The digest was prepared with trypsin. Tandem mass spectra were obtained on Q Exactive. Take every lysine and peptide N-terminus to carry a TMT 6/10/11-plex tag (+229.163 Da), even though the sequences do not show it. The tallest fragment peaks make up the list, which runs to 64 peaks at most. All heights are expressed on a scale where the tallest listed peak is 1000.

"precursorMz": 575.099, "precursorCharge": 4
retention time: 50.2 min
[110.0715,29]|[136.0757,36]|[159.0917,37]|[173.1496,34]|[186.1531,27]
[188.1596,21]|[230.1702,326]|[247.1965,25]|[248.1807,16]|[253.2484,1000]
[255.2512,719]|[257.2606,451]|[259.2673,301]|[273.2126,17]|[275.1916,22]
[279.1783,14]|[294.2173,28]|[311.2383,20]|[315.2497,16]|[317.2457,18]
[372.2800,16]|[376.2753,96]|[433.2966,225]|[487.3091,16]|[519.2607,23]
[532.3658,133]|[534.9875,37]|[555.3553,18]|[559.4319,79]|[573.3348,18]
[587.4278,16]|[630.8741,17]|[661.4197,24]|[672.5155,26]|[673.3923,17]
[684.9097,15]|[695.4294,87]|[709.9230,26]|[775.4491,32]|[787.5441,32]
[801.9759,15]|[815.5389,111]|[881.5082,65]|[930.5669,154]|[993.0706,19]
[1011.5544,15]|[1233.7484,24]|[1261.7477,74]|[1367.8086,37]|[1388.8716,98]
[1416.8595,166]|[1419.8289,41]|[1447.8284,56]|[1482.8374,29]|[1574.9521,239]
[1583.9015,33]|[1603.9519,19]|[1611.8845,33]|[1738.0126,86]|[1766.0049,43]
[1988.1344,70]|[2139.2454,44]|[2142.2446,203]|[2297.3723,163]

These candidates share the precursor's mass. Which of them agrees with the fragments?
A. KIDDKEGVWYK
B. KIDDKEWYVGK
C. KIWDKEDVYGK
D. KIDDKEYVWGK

Answer: B

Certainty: very strong, 99%
Annotation: [(376.2753, "y1+"), (433.2966, "y2+"), (532.3658, "y3+"), (695.4294, "y4+"), (881.5082, "y5+"), (1367.8086, "y7+"), (1482.8374, "y8+"), (587.4278, "b1+"), (294.2173, "b1++"), (815.5389, "b3+"), (930.5669, "b4+"), (1416.8595, "b6+"), (801.9759, "b7++"), (534.9875, "b7+++"), (1766.0049, "b8+"), (559.4319, "a1+"), (672.5155, "a2+"), (787.5441, "a3+"), (1388.8716, "a6+"), (1738.0126, "a8+"), (2297.3723, "prec+"), (136.0757, "Imm-Y"), (159.0917, "Imm-W"), (230.1702, "cleaved tag")]